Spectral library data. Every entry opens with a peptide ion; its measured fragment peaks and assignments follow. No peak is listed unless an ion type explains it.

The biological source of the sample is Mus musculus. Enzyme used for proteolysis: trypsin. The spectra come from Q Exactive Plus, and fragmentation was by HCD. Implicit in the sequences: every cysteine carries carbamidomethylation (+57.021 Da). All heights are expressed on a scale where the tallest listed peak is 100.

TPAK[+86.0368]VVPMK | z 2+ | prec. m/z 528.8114
104.05 7 imm(M)
129.10 48 y1-H2O
130.09 28 y1-NH3
141.10 10 int(PA-CO)
147.11 47 y1
169.10 7 int(PA)
171.11 29 a2
197.13 7 int(VP)
199.11 22 b2
201.11 13 int(PM-CO)
229.10 14 int(PM)
252.13 7 b3-H2O
270.15 8 b3
278.15 20 y2
286.18 15 int(AK[+86.0368])
286.21 4 int(K[+86.0368]V-CO)
314.21 6 int(K[+86.0368]V)
357.20 4 y3-H2O
375.21 100 y3
383.23 31 int(PAK[+86.0368])
385.25 16 int(AK[+86.0368]V)
413.28 7 int(K[+86.0368]VV)
456.28 6 a4
466.27 5 b4-H2O
474.28 20 y4
478.29 45 y8++
482.30 25 int(PAK[+86.0368]V)
484.27 18 b4
555.35 5 a5
565.34 4 b5-H2O
573.34 10 y5
581.37 25 int(PAK[+86.0368]VV)
583.35 18 b5
664.41 8 b6-H2O
682.42 18 b6
787.48 16 y6
858.52 34 y7
955.56 5 y8
Match confidence: probable, 85%

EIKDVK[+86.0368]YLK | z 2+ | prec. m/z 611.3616
102.05 8 a1
129.10 100 y1-H2O
130.09 21 y1-NH3
136.08 68 imm(Y)
147.11 47 y1
215.14 53 a2
260.20 17 y2
314.21 6 int(VK[+86.0368])
378.20 8 int(K[+86.0368]Y)
423.26 14 y3
429.24 22 int(DVK[+86.0368])
468.24 18 b4-H2O
481.79 7 y7-NH3++
486.26 11 b4
490.30 20 y7++
546.83 6 y8++
567.32 9 b5-H2O
602.36 20 precursor-H2O++
637.40 16 y4
736.47 16 y5
781.44 8 b6-H2O
833.48 12 y6-H2O
851.49 39 y6
979.58 34 y7
Match confidence: probable, 90%